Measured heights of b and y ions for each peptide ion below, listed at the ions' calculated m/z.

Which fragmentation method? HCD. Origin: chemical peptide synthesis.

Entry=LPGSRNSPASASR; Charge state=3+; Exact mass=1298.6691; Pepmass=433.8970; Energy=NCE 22
Ion m/z  rel. int.  Ion
175.119  4  y1
210.614  5  y4^2
211.144  50  b2
262.151  3  y2
294.659  40  y6^2
333.188  12  y3
338.175  4  y7^2
356.690  30  b7^2
405.217  10  b8^2
420.220  60  y4
440.735  32  b9^2
473.247  3  y9^2
484.251  5  b10^2
491.257  30  y5
516.763  18  y10^2
545.273  620  y11^2
588.310  34  y6
593.800  999  y12^2
625.342  3  b6
675.342  2  y7
712.374  19  b7
789.385  4  y8
$$$$

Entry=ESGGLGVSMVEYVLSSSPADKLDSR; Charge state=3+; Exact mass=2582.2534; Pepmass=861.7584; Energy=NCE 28
Ion m/z  rel. int.  Ion
175.119  74  y1
217.082  803  b2
262.151  447  y2
581.789  44  y11^2
618.357  68  y5
638.331  48  y12^2
687.331  97  b8
687.865  34  y13^2
769.396  99  y14^2
833.918  266  y15^2
883.452  338  y16^2
901.474  167  y8
948.972  947  y17^2
988.506  124  y9
992.488  53  y18^2
1070.533  55  y20^2
1075.538  105  y10
1162.570  250  y11
1184.097  999  y23^2
1275.654  159  y12
1374.722  45  y13
$$$$

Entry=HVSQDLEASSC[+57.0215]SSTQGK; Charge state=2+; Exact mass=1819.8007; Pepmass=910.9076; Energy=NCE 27
Ion m/z  rel. int.  Ion
204.134  237  y2
237.135  999  b2
567.252  102  b5
680.336  121  b6
809.379  148  b7
941.399  153  y9
1012.436  291  y10
1141.479  144  y11
1584.681  870  y15
$$$$